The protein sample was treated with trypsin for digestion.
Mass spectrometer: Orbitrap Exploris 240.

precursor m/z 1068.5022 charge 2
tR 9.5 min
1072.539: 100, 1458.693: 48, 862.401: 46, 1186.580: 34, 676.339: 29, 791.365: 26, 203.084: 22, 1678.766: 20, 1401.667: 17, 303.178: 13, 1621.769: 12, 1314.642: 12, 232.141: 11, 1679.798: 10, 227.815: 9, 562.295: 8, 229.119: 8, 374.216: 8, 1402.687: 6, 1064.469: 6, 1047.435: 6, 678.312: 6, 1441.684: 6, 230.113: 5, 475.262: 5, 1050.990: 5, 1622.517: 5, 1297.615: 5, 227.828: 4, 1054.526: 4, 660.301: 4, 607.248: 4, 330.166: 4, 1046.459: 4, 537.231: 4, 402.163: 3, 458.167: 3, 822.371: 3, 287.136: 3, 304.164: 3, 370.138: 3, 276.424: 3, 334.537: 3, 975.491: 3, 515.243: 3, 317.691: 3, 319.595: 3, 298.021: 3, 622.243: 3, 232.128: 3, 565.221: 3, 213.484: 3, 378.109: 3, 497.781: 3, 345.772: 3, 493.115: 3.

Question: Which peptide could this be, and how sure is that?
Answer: IDTQGYGSQNPIADNSTAAGR
Match probability: 0.99

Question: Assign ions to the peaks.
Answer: b2+ (229.119), int TQ (230.113), y2+ (232.141), int TQG (287.136), y3+ (303.178), b3+ (330.166), y4+ (374.216), int DTQG (402.163), y5+ (475.262), b5+ (515.243), y6+ (562.295), b6-H2O+ (660.301), y7+ (676.339), b6+ (678.312), y8+ (791.365), b8+ (822.371), y9+ (862.401), y10+ (975.491), b10-H2O+ (1046.459), b10-NH3+ (1047.435), y11-H2O+ (1054.526), b10+ (1064.469), y11+ (1072.539), y12+ (1186.580), y13-NH3+ (1297.615), y13+ (1314.642), y14+ (1401.667), y15+ (1458.693), y16+ (1621.769), y17+ (1678.766)

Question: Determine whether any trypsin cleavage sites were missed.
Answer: There are none.

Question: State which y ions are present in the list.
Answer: y2, y3, y4, y5, y6, y7, y8, y9, y10, y11, y12, y13, y14, y15, y16 and y17.

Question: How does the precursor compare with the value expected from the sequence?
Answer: Calc. m/z 1068.5012, error +0.9 ppm.

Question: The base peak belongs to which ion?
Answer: m/z 1072.539: y11+, the last 11 residues (PIADNSTAAGR), charge 1+.